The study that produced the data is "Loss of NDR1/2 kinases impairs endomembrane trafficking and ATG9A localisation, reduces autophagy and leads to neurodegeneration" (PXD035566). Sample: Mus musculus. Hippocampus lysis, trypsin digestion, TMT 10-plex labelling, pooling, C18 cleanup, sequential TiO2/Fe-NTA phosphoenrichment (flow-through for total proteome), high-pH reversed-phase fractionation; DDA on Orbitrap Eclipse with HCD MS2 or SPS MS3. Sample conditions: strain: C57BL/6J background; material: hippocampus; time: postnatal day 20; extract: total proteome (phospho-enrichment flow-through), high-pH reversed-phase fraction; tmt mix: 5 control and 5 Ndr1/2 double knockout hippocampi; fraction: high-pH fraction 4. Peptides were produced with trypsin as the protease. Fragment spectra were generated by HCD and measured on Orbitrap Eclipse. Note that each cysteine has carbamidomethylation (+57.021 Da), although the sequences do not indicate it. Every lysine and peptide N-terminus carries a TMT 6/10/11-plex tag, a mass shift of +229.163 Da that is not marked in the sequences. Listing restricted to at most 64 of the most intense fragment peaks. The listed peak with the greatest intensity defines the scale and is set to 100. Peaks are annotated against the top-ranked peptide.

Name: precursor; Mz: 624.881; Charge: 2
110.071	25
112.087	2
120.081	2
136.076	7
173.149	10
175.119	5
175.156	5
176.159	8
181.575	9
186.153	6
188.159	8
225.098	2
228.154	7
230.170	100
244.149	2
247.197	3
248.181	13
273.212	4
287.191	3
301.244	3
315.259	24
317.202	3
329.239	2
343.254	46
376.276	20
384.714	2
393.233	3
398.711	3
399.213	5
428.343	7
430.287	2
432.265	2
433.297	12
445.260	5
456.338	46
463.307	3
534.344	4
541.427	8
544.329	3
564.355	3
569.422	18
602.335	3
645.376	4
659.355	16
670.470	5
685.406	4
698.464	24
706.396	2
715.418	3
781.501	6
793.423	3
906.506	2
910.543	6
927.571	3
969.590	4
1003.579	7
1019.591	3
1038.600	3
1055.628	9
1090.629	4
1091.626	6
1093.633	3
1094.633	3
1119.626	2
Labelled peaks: y1 = 376.276; y3 = 534.344; y5 = 706.396; y6 = 793.423; y7 = 906.506; b1 = 343.254; b2 = 456.338; b5 = 715.418; y2-NH3 = 430.287; a1 = 315.259; a2 = 428.343; cleaved tag = 230.170
Suggested sequence: LLSGDSAK (prob. 85%); LLNDTSK (prob. 10%)
The evidence is split between these peptides.
Modified residues: only the fixed ones | Elemental formula: C49[13C]8H99N11[15N]2O17 | Calculated monoisotopic mass: 1247.7491 Da | Cleavages seen: 5 of 7 | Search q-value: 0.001 | Taxon: Mus musculus